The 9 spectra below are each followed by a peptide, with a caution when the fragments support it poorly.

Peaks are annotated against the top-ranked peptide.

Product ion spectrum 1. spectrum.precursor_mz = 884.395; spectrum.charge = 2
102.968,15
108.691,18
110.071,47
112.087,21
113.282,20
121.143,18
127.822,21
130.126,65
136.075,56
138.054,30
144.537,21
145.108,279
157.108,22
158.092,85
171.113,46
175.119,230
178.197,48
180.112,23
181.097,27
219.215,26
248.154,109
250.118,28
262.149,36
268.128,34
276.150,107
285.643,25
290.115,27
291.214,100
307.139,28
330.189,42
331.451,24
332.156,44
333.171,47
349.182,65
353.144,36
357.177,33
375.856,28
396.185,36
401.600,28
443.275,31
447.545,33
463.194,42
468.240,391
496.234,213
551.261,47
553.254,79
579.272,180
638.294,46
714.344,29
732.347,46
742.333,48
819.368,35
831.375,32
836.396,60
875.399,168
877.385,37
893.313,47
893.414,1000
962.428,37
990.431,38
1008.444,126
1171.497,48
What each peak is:
| m/z | ion |
|---|---|
| 175.119 | y1 |
| 262.149 | y2 |
| 349.182 | y3 |
| 551.261 | y5 |
| 638.294 | y6 |
| 836.396 | y8 |
| 893.414 | y9 |
| 1008.444 | y10 |
| 1171.497 | y11 |
| 276.150 | b1 |
| 333.171 | b2 |
| 496.234 | b3 |
| 157.108 | y1-H2O |
| 158.092 | y1-NH3 |
| 332.156 | y3-NH3 |
| 463.194 | y4-NH3 |
| 819.368 | y8-NH3 |
| 990.431 | y10-H2O |
| 579.272 | b4-H2O |
| 742.333 | b5-H2O |
| 248.154 | a1 |
| 468.240 | a3 |
| 290.115 | internal SAM |
| 357.177 | internal PTSA |
| 112.087 | R-NH3 immonium |
| 136.075 | Y immonium |
| 145.108 | whole tag |
Match: [+144.1021]-MGYTYN[+0.9840]GPTSAMSSR
Certainty: 0.90
Share of listed intensity explained: 71%; Bond coverage: 12 of 14; Residues the ladder does not order: P8-T9, A11-M12

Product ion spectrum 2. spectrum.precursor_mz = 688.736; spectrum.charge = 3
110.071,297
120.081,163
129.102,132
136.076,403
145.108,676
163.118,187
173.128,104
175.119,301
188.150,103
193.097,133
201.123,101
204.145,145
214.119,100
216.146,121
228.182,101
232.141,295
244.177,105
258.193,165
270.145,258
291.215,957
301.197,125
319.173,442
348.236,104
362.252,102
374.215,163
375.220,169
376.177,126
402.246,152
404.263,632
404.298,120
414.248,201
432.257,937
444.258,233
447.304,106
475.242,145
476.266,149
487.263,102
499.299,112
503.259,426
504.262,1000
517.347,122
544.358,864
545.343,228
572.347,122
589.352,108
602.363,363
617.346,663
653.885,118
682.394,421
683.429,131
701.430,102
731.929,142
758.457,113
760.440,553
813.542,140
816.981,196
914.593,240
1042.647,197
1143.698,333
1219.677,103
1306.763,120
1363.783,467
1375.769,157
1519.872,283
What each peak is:
| m/z | ion |
|---|---|
| 291.215 | y1 |
| 447.304 | y3 |
| 544.358 | y4 |
| 813.542 | y6 |
| 914.593 | y7 |
| 1042.647 | y8 |
| 1143.698 | y9 |
| 572.347 | y9++ |
| 1306.763 | y10 |
| 653.885 | y10++ |
| 1363.783 | y11 |
| 682.394 | y11++ |
| 731.929 | y12++ |
| 1519.872 | y13 |
| 760.440 | y13++ |
| 816.981 | y14++ |
| 232.141 | b1 |
| 319.173 | b2 |
| 432.257 | b3 |
| 545.343 | b4 |
| 602.363 | b5 |
| 701.430 | b6 |
| 758.457 | b7 |
| 414.248 | b3-H2O |
| 204.145 | a1 |
| 404.263 | a3 |
| 517.347 | a4 |
| 173.128 | internal SL-CO |
| 201.123 | internal SL |
| 214.119 | internal GVG |
| 499.299 | internal QTLR |
| 136.076 | Y immonium |
| 145.108 | whole tag |
Match: [+144.1021]-SSLIGVGYTQTLRPGVK[+144.1021]
Certainty: 0.99
Share of listed intensity explained: 62%; Bond coverage: 14 of 16; Residues the ladder does not order: L12-R13, G15-V16

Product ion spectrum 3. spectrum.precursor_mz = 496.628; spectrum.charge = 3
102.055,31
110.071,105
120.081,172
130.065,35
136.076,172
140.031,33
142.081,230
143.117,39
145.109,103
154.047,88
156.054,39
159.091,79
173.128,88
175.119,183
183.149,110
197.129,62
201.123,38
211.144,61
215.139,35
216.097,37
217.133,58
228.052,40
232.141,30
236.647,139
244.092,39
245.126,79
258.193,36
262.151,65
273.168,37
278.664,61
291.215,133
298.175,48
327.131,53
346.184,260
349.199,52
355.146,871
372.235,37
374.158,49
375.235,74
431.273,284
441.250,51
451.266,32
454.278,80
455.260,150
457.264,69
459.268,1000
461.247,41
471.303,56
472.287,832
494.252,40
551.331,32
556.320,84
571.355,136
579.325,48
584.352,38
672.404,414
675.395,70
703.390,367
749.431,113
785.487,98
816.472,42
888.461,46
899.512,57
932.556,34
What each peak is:
| m/z | ion |
|---|---|
| 175.119 | y1 |
| 262.151 | y2 |
| 375.235 | y3 |
| 472.287 | y4 |
| 236.647 | y4++ |
| 571.355 | y5 |
| 672.404 | y6 |
| 785.487 | y7 |
| 932.556 | y8 |
| 232.141 | b1 |
| 346.184 | b2 |
| 459.268 | b3 |
| 556.320 | b4 |
| 703.390 | b5 |
| 816.472 | b6 |
| 245.126 | y2-NH3 |
| 454.278 | y4-H2O |
| 455.260 | y4-NH3 |
| 899.512 | b7-H2O |
| 431.273 | a3 |
| 675.395 | a5 |
| 173.128 | internal TV-CO |
| 183.149 | internal IP-CO |
| 197.129 | internal VP |
| 201.123 | internal TV |
| 211.144 | internal IP |
| 215.139 | internal IT |
| 298.175 | internal TVP |
| 120.081 | F immonium |
| 145.109 | whole tag |
Match: [+144.1021]-SNIPFITVPLSR
Certainty: 0.99
Share of listed intensity explained: 64%; Bond coverage: 11 of 11; Residues the ladder does not order: none

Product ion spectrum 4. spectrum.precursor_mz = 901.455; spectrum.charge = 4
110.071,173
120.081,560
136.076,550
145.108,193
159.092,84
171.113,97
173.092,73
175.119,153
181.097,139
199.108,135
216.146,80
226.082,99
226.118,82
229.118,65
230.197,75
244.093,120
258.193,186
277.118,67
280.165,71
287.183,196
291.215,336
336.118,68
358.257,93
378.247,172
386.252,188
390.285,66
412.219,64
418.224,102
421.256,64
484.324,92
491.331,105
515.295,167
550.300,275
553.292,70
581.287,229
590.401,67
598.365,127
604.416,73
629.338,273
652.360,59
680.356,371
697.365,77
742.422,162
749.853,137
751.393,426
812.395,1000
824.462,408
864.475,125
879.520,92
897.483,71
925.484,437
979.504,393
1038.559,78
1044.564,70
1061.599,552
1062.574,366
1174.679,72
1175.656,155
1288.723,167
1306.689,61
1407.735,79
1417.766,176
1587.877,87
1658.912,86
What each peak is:
| m/z | ion |
|---|---|
| 175.119 | y1 |
| 484.324 | y4 |
| 598.365 | y5 |
| 824.462 | y7 |
| 1062.574 | y9 |
| 1175.656 | y10 |
| 1306.689 | y11 |
| 1407.735 | y12 |
| 258.193 | b1 |
| 421.256 | b2 |
| 550.300 | b3 |
| 697.365 | b4 |
| 812.395 | b5 |
| 925.484 | b6 |
| 1038.559 | b7 |
| 1044.564 | y9-H2O |
| 230.197 | a1 |
| 897.483 | a6 |
| 171.113 | internal PT-CO |
| 181.097 | internal PT-H2O |
| 199.108 | internal PT |
| 226.082 | internal EN-H2O |
| 229.118 | internal DL |
| 244.093 | internal EN |
| 277.118 | internal EF |
| 336.118 | internal N[+0.9840]GY |
| 412.219 | internal PTVN |
| 110.071 | H immonium |
| 120.081 | F immonium |
| 136.076 | Y immonium |
| 145.108 | whole tag |
Match: [+144.1021]-LYEFDLIN[+0.9840]GYFPTVNYTTMIHTPENPVIR
Certainty: 0.75
Other contenders: [+144.1021]-LYEFDLINGYFPTVN[+0.9840]YTTMIHTPENPVIR (prob. 0.10); something unlisted (prob. 0.15)

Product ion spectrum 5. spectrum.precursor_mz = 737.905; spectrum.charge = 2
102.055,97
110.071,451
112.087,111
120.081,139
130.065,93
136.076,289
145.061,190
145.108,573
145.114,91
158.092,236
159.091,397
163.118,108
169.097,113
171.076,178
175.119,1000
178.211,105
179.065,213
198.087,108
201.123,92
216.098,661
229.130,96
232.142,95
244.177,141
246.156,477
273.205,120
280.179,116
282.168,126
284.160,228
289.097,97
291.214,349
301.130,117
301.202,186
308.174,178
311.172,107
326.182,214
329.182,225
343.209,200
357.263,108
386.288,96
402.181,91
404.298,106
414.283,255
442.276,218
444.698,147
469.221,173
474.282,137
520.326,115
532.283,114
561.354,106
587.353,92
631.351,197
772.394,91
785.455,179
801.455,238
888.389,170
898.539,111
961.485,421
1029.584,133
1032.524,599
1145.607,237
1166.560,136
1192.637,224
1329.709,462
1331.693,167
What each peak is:
| m/z | ion |
|---|---|
| 175.119 | y1 |
| 246.156 | y2 |
| 343.209 | y3 |
| 442.276 | y4 |
| 785.455 | y7 |
| 898.539 | y8 |
| 1029.584 | y9 |
| 1192.637 | y10 |
| 282.168 | b1 |
| 1032.524 | b7 |
| 158.092 | y1-NH3 |
| 229.130 | y2-NH3 |
| 326.182 | y3-NH3 |
| 772.394 | b5-H2O |
| 102.055 | E immonium |
| 110.071 | H immonium |
| 112.087 | R-NH3 immonium |
| 136.076 | Y immonium |
| 145.108 | whole tag |
Match: [+144.1021]-HYMITLEVPAR selected as M+1
Certainty: 0.99
Share of listed intensity explained: 40%; Bond coverage: 8 of 10; Residues the ladder does not order: T5-E7

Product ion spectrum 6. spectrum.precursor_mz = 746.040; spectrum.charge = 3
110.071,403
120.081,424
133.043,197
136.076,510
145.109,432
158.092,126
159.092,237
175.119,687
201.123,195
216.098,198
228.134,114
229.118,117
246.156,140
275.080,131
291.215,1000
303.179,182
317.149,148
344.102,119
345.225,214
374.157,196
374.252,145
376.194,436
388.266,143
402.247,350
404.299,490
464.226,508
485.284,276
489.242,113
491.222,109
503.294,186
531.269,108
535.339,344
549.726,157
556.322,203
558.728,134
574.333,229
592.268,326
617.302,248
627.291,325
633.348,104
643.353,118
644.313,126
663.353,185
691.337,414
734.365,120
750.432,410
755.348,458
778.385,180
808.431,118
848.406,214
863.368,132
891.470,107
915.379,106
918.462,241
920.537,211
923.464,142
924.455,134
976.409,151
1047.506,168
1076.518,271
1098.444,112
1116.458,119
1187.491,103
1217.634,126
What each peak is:
| m/z | ion |
|---|---|
| 175.119 | y1 |
| 376.194 | y3 |
| 491.222 | y4 |
| 592.268 | y5 |
| 691.337 | y6 |
| 918.462 | y8 |
| 1047.506 | y9 |
| 303.179 | b2 |
| 402.247 | b3 |
| 503.294 | b4 |
| 574.333 | b5 |
| 734.365 | b6 |
| 848.406 | b7 |
| 1076.518 | b9 |
| 158.092 | y1-NH3 |
| 485.284 | b4-H2O |
| 556.322 | b5-H2O |
| 374.252 | a3 |
| 133.043 | C(cam) immonium |
| 145.109 | whole tag |
Match: [+144.1021]-SAVTAC[+57.0215]NLDLENLVTDSNR
Certainty: 0.99
Share of listed intensity explained: 35%; Bond coverage: 14 of 18; Residues the ladder does not order: S1-A2, L8-D9, N12-L13, S17-N18

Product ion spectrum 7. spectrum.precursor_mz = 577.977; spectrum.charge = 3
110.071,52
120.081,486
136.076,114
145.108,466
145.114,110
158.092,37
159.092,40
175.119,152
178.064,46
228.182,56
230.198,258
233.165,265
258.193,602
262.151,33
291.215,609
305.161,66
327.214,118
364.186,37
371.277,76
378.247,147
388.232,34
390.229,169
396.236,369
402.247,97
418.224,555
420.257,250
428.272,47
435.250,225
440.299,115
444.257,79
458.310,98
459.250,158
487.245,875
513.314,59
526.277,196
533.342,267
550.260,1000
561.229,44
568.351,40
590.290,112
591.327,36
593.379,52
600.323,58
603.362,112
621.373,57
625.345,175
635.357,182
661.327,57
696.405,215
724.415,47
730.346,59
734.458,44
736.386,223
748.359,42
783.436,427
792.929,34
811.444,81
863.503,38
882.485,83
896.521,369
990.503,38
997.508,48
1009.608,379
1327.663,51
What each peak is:
| m/z | ion |
|---|---|
| 175.119 | y1 |
| 526.277 | y4 |
| 625.345 | y5 |
| 724.415 | y6 |
| 811.444 | y7 |
| 882.485 | y8 |
| 997.508 | y9 |
| 635.357 | y10++ |
| 736.386 | y12++ |
| 792.929 | y13++ |
| 158.092 | y1-NH3 |
| 305.161 | y2-NH3 |
| 990.503 | b8-H2O |
| 233.165 | a2 |
| 120.081 | F immonium |
| 145.108 | whole tag |
Match: FISDK[+144.1021]DASVVGFFR
Certainty: 0.99
Share of listed intensity explained: 22%; Bond coverage: 10 of 13; Residues the ladder does not order: S3-D4, G11-F13

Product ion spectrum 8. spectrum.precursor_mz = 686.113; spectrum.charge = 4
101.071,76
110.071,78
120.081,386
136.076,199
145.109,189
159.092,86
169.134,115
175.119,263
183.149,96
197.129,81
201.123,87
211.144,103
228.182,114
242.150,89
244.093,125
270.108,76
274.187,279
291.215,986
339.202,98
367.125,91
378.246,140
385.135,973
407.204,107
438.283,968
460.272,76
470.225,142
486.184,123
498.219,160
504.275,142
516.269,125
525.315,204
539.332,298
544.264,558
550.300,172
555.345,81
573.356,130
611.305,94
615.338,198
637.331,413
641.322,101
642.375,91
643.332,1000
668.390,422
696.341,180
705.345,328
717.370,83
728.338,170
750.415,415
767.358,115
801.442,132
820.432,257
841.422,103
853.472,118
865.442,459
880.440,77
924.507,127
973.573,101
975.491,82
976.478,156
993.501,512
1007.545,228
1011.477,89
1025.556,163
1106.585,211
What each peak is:
| m/z | ion |
|---|---|
| 175.119 | y1 |
| 274.187 | y2 |
| 550.300 | y4 |
| 637.331 | y5 |
| 750.415 | y6 |
| 865.442 | y7 |
| 993.501 | y8 |
| 1106.585 | y9 |
| 407.204 | b2 |
| 544.264 | b3 |
| 643.332 | b4 |
| 853.472 | b6 |
| 924.507 | b7 |
| 1025.556 | b8 |
| 705.345 | b12++ |
| 975.491 | y8-H2O |
| 976.478 | y8-NH3 |
| 1007.545 | b8-H2O |
| 504.275 | b8-H2O++ |
| 696.341 | b12-H2O++ |
| 516.269 | a3 |
| 615.338 | a4 |
| 169.134 | internal VP-CO |
| 183.149 | internal PL-CO |
| 197.129 | internal VP |
| 201.123 | internal LS |
| 211.144 | internal PL |
| 242.150 | internal IQ |
| 244.093 | internal QD |
| 270.108 | internal PN[+0.9840]G |
| 385.135 | internal PN[+0.9840]GD |
| 498.219 | internal PN[+0.9840]GDI |
| 611.305 | internal PN[+0.9840]GDIL |
| 101.071 | Q immonium |
| 110.071 | H immonium |
| 120.081 | F immonium |
| 145.109 | whole tag |
Match: [+144.1021]-FDHVPLATPN[+0.9840]GDILIQDLSFEVR
Certainty: 0.90
Share of listed intensity explained: 62%; Bond coverage: 15 of 22; Residues the ladder does not order: F1-D2, P5-L6, P9-D12, F20-E21

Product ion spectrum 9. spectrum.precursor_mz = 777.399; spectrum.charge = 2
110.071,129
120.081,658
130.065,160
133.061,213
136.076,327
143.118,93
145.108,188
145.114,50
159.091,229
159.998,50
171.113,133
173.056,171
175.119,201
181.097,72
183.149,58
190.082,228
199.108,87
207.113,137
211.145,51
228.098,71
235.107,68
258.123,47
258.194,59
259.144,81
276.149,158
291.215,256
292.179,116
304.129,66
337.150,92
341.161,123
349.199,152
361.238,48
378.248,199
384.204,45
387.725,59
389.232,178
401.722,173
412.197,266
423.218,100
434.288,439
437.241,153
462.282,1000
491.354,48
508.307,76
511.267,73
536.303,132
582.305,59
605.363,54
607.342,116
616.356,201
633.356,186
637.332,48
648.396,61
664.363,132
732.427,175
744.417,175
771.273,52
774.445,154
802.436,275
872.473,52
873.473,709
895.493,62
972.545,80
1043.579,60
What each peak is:
| m/z | ion |
|---|---|
| 133.061 | y1 |
| 190.082 | y2 |
| 337.150 | y3 |
| 292.179 | b1 |
| 349.199 | b2 |
| 462.282 | b3 |
| 616.356 | b5 |
| 802.436 | b6 |
| 873.473 | b7 |
| 972.545 | b8 |
| 1043.579 | b9 |
| 173.056 | y2-NH3 |
| 434.288 | a3 |
| 774.445 | a6 |
| 143.118 | internal GL-CO |
| 171.113 | internal GL |
| 183.149 | internal LP-CO |
| 207.113 | internal SF-CO |
| 211.145 | internal LP |
| 235.107 | internal SF |
| 258.123 | internal WA |
| 341.161 | internal PGW |
| 412.197 | internal PGWA |
| 511.267 | internal PGWAV |
| 582.305 | internal PGWAVA |
| 120.081 | F immonium |
| 159.091 | W immonium |
| 145.108 | whole tag |
Match: [+144.1021]-FGLPGWAVASSFGN
Certainty: 0.99
Share of listed intensity explained: 60%; Bond coverage: 11 of 13; Residues the ladder does not order: P4-G5

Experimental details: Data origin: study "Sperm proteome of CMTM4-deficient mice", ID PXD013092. Organism: Mus musculus. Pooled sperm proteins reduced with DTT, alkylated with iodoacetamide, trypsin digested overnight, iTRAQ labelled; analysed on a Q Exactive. Sample conditions: material: sperm; itraq mix: Cmtm4 knockout and wild type. The digesting enzyme was trypsin. Instrument | Q Exactive.